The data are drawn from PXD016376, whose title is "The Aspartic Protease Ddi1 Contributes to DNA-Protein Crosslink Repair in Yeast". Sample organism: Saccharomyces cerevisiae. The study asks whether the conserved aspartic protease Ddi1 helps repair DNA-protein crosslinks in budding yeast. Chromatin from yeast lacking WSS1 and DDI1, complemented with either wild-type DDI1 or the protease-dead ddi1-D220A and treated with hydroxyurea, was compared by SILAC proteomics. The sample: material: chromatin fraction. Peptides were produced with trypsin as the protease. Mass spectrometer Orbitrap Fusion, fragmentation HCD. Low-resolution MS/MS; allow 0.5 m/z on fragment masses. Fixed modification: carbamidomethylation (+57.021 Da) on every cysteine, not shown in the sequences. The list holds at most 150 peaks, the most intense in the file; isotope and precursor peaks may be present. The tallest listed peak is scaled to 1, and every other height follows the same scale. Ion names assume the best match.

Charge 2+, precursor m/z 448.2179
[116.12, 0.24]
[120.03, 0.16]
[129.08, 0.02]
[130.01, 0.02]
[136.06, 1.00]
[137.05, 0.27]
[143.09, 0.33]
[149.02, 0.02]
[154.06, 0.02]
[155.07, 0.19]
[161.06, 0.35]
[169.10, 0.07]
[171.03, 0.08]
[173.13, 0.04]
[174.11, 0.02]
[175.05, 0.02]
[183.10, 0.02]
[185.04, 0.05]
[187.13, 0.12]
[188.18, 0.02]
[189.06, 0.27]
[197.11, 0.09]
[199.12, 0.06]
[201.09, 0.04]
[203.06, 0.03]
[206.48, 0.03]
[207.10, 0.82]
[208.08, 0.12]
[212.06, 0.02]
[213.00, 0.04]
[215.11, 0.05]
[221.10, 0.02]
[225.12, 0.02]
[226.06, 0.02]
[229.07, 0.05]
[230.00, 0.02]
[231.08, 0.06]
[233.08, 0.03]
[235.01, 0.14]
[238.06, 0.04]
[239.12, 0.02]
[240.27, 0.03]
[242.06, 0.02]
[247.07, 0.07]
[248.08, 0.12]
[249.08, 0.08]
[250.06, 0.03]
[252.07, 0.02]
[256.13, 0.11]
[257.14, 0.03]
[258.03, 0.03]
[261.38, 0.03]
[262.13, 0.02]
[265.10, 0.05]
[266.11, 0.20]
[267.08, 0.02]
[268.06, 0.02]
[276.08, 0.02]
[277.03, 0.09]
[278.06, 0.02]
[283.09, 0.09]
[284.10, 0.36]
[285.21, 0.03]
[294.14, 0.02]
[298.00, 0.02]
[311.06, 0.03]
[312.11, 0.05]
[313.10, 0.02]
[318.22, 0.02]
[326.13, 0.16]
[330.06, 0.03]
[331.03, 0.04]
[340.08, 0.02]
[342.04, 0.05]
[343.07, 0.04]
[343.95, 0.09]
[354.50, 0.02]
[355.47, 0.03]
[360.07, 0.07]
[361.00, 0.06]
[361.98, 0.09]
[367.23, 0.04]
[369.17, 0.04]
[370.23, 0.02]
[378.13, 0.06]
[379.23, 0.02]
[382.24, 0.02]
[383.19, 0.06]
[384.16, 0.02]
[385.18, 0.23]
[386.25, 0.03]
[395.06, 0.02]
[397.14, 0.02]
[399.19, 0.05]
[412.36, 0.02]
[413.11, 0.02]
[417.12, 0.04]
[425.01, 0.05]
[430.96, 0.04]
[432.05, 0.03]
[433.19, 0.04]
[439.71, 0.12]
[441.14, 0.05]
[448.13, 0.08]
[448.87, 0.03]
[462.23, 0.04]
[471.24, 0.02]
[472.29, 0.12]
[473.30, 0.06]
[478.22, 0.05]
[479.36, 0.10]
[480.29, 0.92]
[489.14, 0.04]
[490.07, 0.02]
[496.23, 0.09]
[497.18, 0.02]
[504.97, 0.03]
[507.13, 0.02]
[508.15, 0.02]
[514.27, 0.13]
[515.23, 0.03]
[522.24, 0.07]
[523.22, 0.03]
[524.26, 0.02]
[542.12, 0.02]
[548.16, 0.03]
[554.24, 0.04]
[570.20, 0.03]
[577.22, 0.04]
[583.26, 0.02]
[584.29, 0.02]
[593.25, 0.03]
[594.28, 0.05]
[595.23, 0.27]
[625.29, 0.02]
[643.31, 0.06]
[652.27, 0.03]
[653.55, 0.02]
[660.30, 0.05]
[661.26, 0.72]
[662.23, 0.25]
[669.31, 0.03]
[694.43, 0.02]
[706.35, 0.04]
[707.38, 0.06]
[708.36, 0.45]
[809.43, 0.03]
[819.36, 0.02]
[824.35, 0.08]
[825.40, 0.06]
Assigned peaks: {"155.07": "y1", "284.10": "y2", "385.18": "y3", "514.27": "y4", "661.26": "y5", "824.35": "y6", "235.01": "b2", "266.11": "y2-H2O", "496.23": "y4-H2O", "643.31": "y5-H2O", "207.10": "a2", "120.03": "F immonium", "136.06": "Y immonium", "386.25": "y3+i", "515.23": "y4+i", "662.23": "y5+i"}
Peptide: AYFETEK[Label:13C(6)15N(2)] - 99%
Calculated monoisotopic mass: 894.4214 Da
Taxon: Saccharomyces cerevisiae
Order not shown by the fragments: none